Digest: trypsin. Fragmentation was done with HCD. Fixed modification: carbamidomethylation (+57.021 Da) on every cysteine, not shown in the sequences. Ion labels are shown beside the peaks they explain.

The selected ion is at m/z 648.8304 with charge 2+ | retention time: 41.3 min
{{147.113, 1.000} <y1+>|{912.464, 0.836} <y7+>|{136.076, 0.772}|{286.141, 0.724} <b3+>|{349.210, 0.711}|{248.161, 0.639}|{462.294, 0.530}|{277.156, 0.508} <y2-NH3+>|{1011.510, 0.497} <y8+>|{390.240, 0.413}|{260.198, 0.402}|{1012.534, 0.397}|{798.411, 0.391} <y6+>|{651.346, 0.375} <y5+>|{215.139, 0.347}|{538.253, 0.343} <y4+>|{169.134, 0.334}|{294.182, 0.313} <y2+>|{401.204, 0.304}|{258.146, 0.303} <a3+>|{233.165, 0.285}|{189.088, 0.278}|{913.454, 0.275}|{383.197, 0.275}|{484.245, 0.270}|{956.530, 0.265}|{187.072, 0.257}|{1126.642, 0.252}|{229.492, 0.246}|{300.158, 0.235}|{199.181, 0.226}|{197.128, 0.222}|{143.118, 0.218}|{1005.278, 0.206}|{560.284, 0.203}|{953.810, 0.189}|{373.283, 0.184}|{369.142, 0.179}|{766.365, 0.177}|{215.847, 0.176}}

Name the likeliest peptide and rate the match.
DGIVNFIDEFK (firm)